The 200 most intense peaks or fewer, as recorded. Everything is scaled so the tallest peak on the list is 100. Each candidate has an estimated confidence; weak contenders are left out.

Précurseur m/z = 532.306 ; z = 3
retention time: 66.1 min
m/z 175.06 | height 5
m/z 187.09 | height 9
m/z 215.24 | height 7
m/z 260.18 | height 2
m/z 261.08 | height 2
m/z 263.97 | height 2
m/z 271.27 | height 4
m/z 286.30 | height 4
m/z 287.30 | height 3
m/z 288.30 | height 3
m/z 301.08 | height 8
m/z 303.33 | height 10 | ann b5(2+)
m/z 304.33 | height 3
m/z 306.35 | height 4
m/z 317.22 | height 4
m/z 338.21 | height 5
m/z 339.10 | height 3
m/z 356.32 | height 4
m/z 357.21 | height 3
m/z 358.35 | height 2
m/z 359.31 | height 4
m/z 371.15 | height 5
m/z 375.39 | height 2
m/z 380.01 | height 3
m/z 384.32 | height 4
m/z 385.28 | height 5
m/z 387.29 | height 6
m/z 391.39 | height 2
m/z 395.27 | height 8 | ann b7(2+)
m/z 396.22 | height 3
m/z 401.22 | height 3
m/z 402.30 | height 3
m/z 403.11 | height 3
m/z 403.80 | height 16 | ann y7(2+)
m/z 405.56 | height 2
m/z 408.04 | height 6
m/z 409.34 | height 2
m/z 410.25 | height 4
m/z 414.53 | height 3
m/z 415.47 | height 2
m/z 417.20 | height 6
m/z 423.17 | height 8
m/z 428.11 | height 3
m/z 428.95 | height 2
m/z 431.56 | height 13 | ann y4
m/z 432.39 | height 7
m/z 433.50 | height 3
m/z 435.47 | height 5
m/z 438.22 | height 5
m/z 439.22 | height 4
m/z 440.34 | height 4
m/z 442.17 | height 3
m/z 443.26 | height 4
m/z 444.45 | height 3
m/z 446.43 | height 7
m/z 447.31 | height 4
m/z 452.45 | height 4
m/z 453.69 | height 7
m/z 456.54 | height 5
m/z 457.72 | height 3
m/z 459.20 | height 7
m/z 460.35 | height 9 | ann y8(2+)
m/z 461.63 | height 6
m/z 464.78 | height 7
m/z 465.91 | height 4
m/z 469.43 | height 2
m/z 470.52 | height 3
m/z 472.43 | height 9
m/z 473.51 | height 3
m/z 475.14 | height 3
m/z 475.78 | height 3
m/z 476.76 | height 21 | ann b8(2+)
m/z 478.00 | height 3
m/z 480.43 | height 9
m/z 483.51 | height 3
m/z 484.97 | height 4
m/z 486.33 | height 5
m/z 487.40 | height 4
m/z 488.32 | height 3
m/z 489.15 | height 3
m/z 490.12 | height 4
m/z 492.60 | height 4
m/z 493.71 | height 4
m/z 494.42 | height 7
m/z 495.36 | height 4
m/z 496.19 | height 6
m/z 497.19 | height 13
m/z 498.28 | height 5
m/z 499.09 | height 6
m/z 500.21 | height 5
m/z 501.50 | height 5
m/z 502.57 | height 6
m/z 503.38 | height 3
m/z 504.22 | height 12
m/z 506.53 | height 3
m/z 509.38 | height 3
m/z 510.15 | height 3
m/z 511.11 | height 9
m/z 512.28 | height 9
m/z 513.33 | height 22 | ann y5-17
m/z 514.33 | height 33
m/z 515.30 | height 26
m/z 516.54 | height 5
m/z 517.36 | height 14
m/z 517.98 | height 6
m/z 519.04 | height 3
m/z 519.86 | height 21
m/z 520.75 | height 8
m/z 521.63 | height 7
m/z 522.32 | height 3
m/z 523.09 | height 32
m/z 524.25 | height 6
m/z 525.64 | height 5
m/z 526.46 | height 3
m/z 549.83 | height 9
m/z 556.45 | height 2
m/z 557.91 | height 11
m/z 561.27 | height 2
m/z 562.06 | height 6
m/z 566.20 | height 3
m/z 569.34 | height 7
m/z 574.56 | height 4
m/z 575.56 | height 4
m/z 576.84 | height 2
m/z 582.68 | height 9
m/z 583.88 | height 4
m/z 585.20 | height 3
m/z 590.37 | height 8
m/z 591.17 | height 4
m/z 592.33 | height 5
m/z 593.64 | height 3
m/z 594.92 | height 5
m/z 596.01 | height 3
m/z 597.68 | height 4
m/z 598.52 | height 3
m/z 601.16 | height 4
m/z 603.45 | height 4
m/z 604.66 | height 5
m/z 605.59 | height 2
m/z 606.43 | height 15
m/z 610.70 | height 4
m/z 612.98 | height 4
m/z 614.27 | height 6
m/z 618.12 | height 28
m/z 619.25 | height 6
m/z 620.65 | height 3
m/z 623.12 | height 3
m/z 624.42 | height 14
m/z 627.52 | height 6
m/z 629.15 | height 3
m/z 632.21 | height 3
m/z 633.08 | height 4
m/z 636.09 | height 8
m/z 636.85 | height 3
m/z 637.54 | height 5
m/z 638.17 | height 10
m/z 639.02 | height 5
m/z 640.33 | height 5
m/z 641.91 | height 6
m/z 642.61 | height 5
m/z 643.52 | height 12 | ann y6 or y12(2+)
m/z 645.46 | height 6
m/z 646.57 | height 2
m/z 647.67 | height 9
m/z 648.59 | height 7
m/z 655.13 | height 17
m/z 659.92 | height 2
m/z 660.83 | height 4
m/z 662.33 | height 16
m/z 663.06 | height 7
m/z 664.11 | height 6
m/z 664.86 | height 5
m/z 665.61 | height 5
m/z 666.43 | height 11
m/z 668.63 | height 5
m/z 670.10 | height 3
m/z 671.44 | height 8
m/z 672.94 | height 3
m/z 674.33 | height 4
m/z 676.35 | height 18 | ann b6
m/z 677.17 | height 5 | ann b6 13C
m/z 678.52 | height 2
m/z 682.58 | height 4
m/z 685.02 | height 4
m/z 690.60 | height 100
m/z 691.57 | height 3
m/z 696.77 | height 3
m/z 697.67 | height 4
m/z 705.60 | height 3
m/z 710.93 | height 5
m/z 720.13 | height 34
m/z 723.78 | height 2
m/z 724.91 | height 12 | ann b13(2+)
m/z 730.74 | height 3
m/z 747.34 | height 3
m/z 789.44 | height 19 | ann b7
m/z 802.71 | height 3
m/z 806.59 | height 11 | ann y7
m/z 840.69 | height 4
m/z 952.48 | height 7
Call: (carb)-EHVPVAIYLVNGIK
Match probability: 0.75
Next best: anything else, probability 0.25
Precursor neutral mass: 1593.896 Da

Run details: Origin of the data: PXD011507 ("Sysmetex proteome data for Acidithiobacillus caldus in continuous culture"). The sample derives from Acidithiobacillus caldus. Conditions of this sample: strain: DSM 8584; genome: GCF_000175575.2; setting: axenic continuous culture, 38 °C; medium: Mackintosh basal salt medium with 5 mM potassium tetrathionate, pH 2.0. Protein digestion was performed with trypsin. Fragmentation by CID; spectra measured on LTQ Orbitrap Elite. Fragment m/z values are accurate only to about 0.5.